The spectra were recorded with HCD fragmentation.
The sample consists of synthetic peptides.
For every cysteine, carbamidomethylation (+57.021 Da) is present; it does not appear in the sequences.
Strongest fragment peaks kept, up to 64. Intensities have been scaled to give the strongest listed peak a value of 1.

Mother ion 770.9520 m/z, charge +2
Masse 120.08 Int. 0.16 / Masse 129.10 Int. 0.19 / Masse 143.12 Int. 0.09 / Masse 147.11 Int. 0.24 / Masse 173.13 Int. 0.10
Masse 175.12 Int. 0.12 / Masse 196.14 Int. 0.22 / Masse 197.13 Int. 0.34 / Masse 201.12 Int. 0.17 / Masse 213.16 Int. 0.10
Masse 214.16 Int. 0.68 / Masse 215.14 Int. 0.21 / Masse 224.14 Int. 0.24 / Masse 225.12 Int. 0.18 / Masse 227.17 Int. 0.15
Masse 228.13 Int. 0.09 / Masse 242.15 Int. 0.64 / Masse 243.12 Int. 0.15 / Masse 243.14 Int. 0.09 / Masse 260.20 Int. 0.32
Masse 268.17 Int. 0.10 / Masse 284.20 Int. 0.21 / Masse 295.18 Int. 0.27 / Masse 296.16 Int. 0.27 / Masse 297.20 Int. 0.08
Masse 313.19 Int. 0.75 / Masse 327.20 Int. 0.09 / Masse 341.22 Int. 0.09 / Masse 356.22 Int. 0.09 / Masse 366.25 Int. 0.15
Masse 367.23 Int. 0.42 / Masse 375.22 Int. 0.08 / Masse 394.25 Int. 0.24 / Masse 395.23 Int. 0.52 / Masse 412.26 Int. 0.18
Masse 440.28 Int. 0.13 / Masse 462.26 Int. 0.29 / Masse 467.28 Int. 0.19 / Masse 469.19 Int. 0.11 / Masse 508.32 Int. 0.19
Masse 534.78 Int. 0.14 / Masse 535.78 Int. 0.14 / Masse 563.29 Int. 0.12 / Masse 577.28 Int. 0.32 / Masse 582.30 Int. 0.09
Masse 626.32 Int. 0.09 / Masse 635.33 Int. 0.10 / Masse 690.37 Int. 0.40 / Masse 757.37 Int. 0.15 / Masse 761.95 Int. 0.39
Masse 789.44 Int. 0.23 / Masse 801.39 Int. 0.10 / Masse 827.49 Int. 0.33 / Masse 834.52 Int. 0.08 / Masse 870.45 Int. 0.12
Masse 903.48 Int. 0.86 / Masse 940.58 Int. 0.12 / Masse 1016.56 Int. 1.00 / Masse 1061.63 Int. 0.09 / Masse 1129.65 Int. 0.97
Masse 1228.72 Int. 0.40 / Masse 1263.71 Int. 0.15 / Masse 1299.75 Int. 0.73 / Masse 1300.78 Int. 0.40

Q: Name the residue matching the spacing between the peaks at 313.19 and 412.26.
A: Gap 99.07: valine (V), residue mass 99.07.

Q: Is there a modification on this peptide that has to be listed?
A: No reportable modification.

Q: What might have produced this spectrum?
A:
* QLAVLLNVLDSDIK [firm, 99%]

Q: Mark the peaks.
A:
  147.11 y1
  260.20 y2
  375.22 y3
  462.26 y4
  577.28 y5
  690.37 y6
  789.44 y7
  903.48 y8
  1016.56 y9
  1129.65 y10
  1228.72 y11
  1299.75 y12
  242.15 b2
  313.19 b3
  412.26 b4
  129.10 y1-H2O
  224.14 b2-H2O
  225.12 b2-NH3
  295.18 b3-H2O
  296.16 b3-NH3
  394.25 b4-H2O
  508.32 b5-NH3
  1061.63 b10-H2O
  1263.71 b12-H2O
  214.16 a2
  761.95 p-H2O++
  213.16 VL internal
  227.17 LL internal
  228.13 LN internal
  284.20 LAV internal
  327.20 LNV internal
  341.22 LLN internal

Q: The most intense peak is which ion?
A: The ion y9 gives the peak at m/z 1016.56; it corresponds to the last 9 residues (LNVLDSDIK), charge 1+.

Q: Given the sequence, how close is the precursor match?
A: Error +1.5 ppm vs. calculated m/z 770.9509.

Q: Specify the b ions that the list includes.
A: b2, b3 and b4.

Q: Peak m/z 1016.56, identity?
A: Ion y9 is the peak at m/z 1016.56: the last 9 residues (LNVLDSDIK), charge 1+.